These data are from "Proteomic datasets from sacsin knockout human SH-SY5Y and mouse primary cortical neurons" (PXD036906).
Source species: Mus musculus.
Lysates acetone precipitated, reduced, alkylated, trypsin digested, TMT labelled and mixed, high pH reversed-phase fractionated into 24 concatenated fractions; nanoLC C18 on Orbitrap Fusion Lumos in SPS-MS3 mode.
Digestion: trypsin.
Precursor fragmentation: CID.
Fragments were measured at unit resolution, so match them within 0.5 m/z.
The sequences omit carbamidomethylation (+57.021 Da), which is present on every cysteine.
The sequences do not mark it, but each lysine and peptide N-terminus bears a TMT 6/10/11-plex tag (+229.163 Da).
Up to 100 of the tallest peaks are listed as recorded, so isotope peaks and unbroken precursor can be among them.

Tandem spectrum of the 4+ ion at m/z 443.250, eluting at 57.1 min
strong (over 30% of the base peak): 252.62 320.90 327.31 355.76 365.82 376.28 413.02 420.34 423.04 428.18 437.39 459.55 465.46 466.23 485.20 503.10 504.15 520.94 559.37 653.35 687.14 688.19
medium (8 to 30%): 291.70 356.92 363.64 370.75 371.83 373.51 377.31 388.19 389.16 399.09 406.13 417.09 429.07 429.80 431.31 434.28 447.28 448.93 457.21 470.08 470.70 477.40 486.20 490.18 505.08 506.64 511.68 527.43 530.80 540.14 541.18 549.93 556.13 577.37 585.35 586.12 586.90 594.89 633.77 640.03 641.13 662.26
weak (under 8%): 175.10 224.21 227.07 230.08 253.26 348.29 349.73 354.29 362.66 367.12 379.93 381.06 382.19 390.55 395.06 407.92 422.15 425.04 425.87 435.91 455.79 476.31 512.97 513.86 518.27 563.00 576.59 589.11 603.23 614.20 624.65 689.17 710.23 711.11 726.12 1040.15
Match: AALPAGEGGSPEGAK - 99%
Modifications: only the fixed ones | Molecular formula: C71[13C]8H130N18[15N]2O25 | Theoretical neutral mass: 1768.9725 Da | Share of listed intensity explained: 28% | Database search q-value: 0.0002 | Measured neutral mass: 1768.971 Da | Residues whose order the peaks leave open: A1-L3, P11-E12
Assigned peaks: 376.28 [y1]; 420.34 [b7^2]; 485.20 [b3]; 520.94 [b10^2]; 365.82 [y5^2]; 559.37 [y10^2]; 252.62 [y3^2]; 653.35 [b5]; 633.77 [b12^2]; 530.80 [y9^2]; 448.93 [b8^2]; 477.40 [b9^2]; 447.28 [y2]; 457.21 [a3 or y8-H2O^2]; 486.20 [b3 13C]; 377.31 [y1 13C]; 662.26 [b13^2]; 594.89 [y11^2]; 511.68 [b10-H2O^2]; 710.23 [b6]; 224.21 [y2^2]